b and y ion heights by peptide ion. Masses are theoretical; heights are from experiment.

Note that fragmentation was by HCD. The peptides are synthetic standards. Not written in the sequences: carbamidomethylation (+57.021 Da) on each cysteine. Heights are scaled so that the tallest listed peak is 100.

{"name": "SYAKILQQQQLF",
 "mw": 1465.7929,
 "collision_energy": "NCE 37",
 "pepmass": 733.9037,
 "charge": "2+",
 "peaks": [[166.086,69,"y1"],[251.103,90,"b2"],[279.170,36,"y2"],[322.140,36,"b3"],[402.734,8,"b7 2+"],[407.229,8,"y3"],[450.235,31,"b4"],[466.764,13,"b8 2+"],[530.793,5,"b9 2+"],[563.319,100,"b5"],[594.822,8,"b10 2+"],[676.403,74,"b6"],[804.461,49,"b7"],[904.489,8,"y7"],[932.520,23,"b8"],[1060.579,13,"b9"],[1188.637,5,"b10"]]}

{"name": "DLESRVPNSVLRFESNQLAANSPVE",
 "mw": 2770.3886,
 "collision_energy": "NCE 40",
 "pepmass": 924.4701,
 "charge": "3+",
 "peaks": [[148.060,28,"y1"],[229.118,41,"b2"],[247.129,35,"y2"],[344.182,100,"y3"],[358.161,24,"b3"],[431.214,23,"y4"],[445.193,4,"b4"],[601.294,38,"b5"],[683.875,17,"b12 2+"],[700.362,25,"b6"],[821.931,18,"b14 2+"],[865.447,18,"b15 2+"],[911.458,8,"b8"],[922.469,43,"b16 2+"],[930.976,19,"y17 2+"],[986.498,67,"b17 2+"],[1043.040,26,"b18 2+"],[1078.558,22,"b19 2+"],[1097.559,11,"b10"],[1114.077,11,"b20 2+"],[1171.098,18,"b21 2+"]]}

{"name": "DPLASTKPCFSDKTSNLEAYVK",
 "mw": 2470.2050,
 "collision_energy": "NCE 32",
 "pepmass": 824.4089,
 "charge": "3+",
 "peaks": [[147.113,37,"y1"],[213.087,74,"b2"],[246.181,32,"y2"],[326.171,100,"b3"],[397.208,56,"b4"],[409.245,28,"y3"],[480.282,31,"y4"],[484.240,10,"b5"],[576.817,8,"y10 2+"],[585.288,4,"b6"],[609.324,12,"y5"],[660.300,3,"b12 2+"],[713.383,6,"b7"],[722.408,7,"y6"],[751.380,6,"y13 2+"],[774.872,4,"b14 2+"],[818.388,6,"b15 2+"],[831.396,9,"y14 2+"],[836.451,7,"y7"],[875.409,5,"b16 2+"],[879.922,81,"y15 2+"],[923.483,25,"y8"],[943.969,15,"y16 2+"],[970.466,14,"b9"],[994.493,14,"y17 2+"],[996.473,3,"b18 2+"],[1024.531,38,"y9"],[1031.991,6,"b19 2+"],[1038.009,38,"y18 2+"],[1073.528,57,"y19 2+"],[1113.523,3,"b20 2+"],[1130.070,14,"y20 2+"],[1152.626,18,"y10"],[1204.567,6,"b11"],[1267.653,7,"y11"],[1319.594,6,"b12"],[1354.685,13,"y12"],[1501.753,8,"y13"],[1661.784,3,"y14"],[1758.837,31,"y15"]]}

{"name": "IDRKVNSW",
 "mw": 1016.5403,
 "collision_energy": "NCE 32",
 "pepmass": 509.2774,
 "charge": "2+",
 "peaks": [[205.097,100,"y1"],[229.118,10,"b2"],[292.129,79,"y2"],[363.716,8,"b6 2+"],[385.219,9,"b3"],[395.222,36,"y6 2+"],[407.233,28,"b7 2+"],[452.735,23,"y7 2+"],[513.314,27,"b4"],[612.383,35,"b5"],[726.426,82,"b6"],[789.437,8,"y6"],[813.458,39,"b7"],[904.464,30,"y7"]]}

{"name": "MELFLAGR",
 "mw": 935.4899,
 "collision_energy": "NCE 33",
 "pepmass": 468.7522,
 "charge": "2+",
 "peaks": [[175.119,9,"y1"],[232.140,8,"y2"],[261.090,88,"b2"],[282.169,1,"y5 2+"],[303.178,26,"y3"],[374.174,15,"b3"],[416.262,54,"y4"],[563.330,82,"y5"],[676.414,100,"y6"],[805.457,31,"y7"]]}

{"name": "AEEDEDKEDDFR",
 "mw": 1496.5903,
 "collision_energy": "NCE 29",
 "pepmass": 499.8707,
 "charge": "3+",
 "peaks": [[175.119,6,"y1"],[201.087,38,"b2"],[322.187,100,"y2"],[330.130,2,"b3"],[405.193,8,"y6 2+"],[437.214,9,"y3"],[462.707,12,"y7 2+"],[527.228,12,"y8 2+"],[552.241,13,"y4"],[584.741,34,"y9 2+"],[649.263,81,"y10 2+"],[681.284,25,"y5"],[713.784,28,"y11 2+"],[809.379,9,"y6"],[924.406,9,"y7"],[1053.448,3,"y8"],[1168.475,2,"y9"]]}

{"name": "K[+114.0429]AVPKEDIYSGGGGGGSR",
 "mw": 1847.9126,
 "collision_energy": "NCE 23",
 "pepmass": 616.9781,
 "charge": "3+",
 "peaks": [[274.133,2,"y7 2+"],[302.644,4,"y8 2+"],[314.182,12,"b2"],[319.172,1,"y3"],[346.160,24,"y9 2+"],[376.194,4,"y4"],[384.224,2,"b6 2+"],[413.251,54,"b3"],[427.691,24,"y10 2+"],[433.215,9,"y5"],[441.738,13,"b7 2+"],[490.237,18,"y6"],[498.280,31,"b8 2+"],[510.303,1,"b4"],[547.258,37,"y7"],[579.811,60,"b9 2+"],[604.280,89,"y8"],[606.268,2,"y13 2+"],[623.327,55,"b10 2+"],[651.838,19,"b11 2+"],[670.315,2,"y14 2+"],[680.349,13,"b12 2+"],[691.312,100,"y9"],[708.859,8,"b13 2+"],[718.842,52,"y15 2+"],[737.370,4,"b14 2+"],[765.881,1,"b15 2+"],[767.441,3,"b6"],[768.376,27,"y16 2+"],[803.895,5,"y17 2+"],[854.375,33,"y10"],[882.468,6,"b7"],[967.459,3,"y11"],[995.552,24,"b8"],[1082.486,1,"y12"],[1158.615,15,"b9"],[1245.647,2,"b10"]]}

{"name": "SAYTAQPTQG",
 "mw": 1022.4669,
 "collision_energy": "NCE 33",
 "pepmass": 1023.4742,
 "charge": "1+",
 "peaks": [[159.076,3,"b2"],[204.098,35,"y2"],[305.146,16,"y3"],[322.140,15,"b3"],[402.198,100,"y4"],[423.187,23,"b4"],[494.225,17,"b5"],[530.257,9,"y5"],[622.283,7,"b6"]]}

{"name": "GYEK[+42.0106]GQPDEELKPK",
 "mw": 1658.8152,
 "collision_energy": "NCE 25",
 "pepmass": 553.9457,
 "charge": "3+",
 "peaks": [[221.092,25,"b2"],[244.166,11,"y2"],[350.135,6,"b3"],[353.164,1,"b6 2+"],[372.219,2,"y6 2+"],[372.261,3,"y3"],[478.258,58,"y8 2+"],[485.345,5,"y4"],[520.240,10,"b4"],[570.798,47,"y10 2+"],[577.262,2,"b5"],[614.387,6,"y5"],[655.851,59,"y11 2+"],[705.320,10,"b6"],[720.372,100,"y12 2+"],[743.430,7,"y6"],[858.457,4,"y7"],[955.509,27,"y8"],[1140.589,3,"y10"]]}

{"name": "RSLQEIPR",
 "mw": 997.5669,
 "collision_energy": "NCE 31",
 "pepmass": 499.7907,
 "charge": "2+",
 "peaks": [[175.119,34,"y1"],[243.145,2,"b4 2+"],[244.140,4,"b2"],[272.172,26,"y2"],[307.666,2,"b5 2+"],[357.224,4,"b3"],[385.256,48,"y3"],[485.283,17,"b4"],[514.298,8,"y4"],[614.326,100,"b5"],[642.357,10,"y5"],[727.410,61,"b6"],[755.441,17,"y6"],[824.462,13,"b7"],[842.473,56,"y7"]]}

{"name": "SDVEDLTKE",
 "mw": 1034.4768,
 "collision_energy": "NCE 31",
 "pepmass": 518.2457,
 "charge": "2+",
 "peaks": [[148.060,61,"y1"],[203.066,76,"b2"],[276.155,46,"y2"],[302.135,34,"b3"],[377.203,29,"y3"],[417.216,18,"y7 2+"],[431.177,6,"b4"],[490.287,20,"y4"],[546.204,8,"b5"],[605.314,66,"y5"],[659.288,5,"b6"],[734.357,100,"y6"],[760.336,5,"b7"],[833.425,64,"y7"],[948.452,11,"y8"]]}

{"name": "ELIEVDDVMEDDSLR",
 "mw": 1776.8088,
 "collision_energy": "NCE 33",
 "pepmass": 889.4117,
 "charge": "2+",
 "peaks": [[175.119,11,"y1"],[243.134,100,"b2"],[288.203,3,"y2"],[356.218,16,"b3"],[375.235,16,"y3"],[485.261,12,"b4"],[490.262,17,"y4"],[584.329,3,"b5"],[605.289,13,"y5"],[699.356,2,"b6"],[734.332,19,"y6"],[814.383,3,"b7"],[865.372,43,"y7"],[964.440,27,"y8"],[1079.467,33,"y9"],[1194.494,78,"y10"],[1293.563,46,"y11"],[1422.605,43,"y12"],[1535.689,9,"y13"]]}